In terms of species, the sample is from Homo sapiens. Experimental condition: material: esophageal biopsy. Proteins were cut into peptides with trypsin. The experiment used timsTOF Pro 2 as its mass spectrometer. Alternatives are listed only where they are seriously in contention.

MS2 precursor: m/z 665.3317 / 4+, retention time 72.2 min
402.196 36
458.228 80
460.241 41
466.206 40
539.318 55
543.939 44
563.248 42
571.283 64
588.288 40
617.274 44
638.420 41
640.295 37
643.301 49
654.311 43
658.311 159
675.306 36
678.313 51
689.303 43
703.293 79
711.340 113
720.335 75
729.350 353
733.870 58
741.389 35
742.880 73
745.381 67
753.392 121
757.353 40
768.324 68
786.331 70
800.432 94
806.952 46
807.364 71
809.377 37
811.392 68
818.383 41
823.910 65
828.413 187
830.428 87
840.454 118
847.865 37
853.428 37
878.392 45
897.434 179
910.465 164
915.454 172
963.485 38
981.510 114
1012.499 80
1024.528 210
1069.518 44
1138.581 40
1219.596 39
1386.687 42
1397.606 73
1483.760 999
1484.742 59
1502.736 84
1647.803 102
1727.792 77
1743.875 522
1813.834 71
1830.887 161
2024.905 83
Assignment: SSKGGPGSAVSPYPTFNPSSDVAALHK, 90%
Theoretical neutral mass: 2657.3085 Da | Share of listed intensity explained: 64% | Bond coverage: 11 of 26 | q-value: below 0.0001 | Residues whose order the peaks leave open: S1-G7, T15-F16, P18-S19, S20-K27
Marked peaks: 458.228 = b11²⁺, 571.283 = b7, 588.288 = b13²⁺, 640.295 = b8-H2O, 658.311 = b8, 711.340 = b9-H2O, 720.335 = int(PYPTFN), 729.350 = b9, 733.870 = y14-NH3²⁺, 809.377 = b17-NH3²⁺, 811.392 = b10-NH3, 823.910 = y15²⁺, 828.413 = b10, 840.454 = y8, 897.434 = b11-H2O, 910.465 = y9-NH3, 915.454 = b11, 1012.499 = b12, 1024.528 = y10, 1138.581 = y11, 1386.687 = y13, 1483.760 = y14, 1502.736 = b16-H2O, 1743.875 = y16, 1830.887 = y17